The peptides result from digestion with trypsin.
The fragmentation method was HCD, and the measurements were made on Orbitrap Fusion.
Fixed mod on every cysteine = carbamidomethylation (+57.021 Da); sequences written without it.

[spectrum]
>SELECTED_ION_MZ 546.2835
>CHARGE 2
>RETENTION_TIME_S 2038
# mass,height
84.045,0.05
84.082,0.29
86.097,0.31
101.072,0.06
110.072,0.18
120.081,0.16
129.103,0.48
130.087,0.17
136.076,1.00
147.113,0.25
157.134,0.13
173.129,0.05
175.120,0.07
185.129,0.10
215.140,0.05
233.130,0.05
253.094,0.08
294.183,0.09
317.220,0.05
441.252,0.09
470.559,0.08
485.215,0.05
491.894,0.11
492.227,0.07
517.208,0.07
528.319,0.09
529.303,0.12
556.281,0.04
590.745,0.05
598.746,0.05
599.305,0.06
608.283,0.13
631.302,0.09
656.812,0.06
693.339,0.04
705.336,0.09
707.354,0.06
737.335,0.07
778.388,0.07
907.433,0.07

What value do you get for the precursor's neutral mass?
Multiplying (m/z − 1.00728) by 2 gives a neutral mass of 1090.552 Da.

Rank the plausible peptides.
ALEAVSSCVR (confident, 99%)

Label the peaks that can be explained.
immonium E-H2O (84.045), immonium L/I (86.097), a2 (157.134), y1 (175.120), b2 (185.129), y5 (608.283), y6 (707.354), y7 (778.388), y8 (907.433)

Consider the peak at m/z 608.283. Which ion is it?
mz=608.283; ion=y5; description=the last 5 residues (SSCVR), charge 1+

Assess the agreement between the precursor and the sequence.
Calc. m/z 546.2793, error +7.6 ppm.